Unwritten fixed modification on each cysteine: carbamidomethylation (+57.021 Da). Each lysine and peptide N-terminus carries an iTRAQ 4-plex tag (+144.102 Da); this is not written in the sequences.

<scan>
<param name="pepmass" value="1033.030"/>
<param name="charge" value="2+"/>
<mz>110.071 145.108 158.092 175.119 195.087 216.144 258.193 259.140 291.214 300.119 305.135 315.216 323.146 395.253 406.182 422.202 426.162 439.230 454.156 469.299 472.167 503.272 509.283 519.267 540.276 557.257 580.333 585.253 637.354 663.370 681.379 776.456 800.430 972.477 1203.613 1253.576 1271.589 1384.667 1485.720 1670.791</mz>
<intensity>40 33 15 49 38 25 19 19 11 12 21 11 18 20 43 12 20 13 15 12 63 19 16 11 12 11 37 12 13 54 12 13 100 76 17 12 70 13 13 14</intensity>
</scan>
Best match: IHGQTIPSDGDIFTYTR
ID confidence: 99%
Molecular formula: C89[13C]3H141N24[15N]O29
Bond coverage: 10 of 16
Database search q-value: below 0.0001
Taxon: Mus musculus
Observed mass: 2064.045 Da
Order not shown by the fragments: G3-Q4, P7-D9, G10-D11, I12-F13, Y15-T16
Interpreted peaks: 800.430 [y(6)], 972.477 [y(8)], 1271.589 [y(11)], 472.167 [PSDGD internal], 663.370 [b(5)-H2O], 175.119 [y(1)], 110.071 [imm. H], 195.087 [HG internal], 580.333 [b(4)], 145.108 [whole tag], 395.253 [b(2)], 259.140 [y(2)-NH3], 258.193 [b(1)], 323.146 [HGQ internal], 158.092 [y(1)-NH3], 1670.791 [y(15)], 776.456 [b(6)-H2O], 439.230 [y(3)], 1384.667 [y(12)], 1485.720 [y(13)], 422.202 [y(3)-NH3], 1253.576 [y(11)-H2O], 540.276 [y(4)], 300.119 [PSD internal], 681.379 [b(5)], 585.253 [PSDGDI internal]

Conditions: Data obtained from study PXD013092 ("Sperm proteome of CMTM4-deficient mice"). Derived from Mus musculus. Experimental condition: material: sperm; itraq mix: Cmtm4 knockout and wild type. Proteolysis was carried out with trypsin. The instrument used was Q Exactive.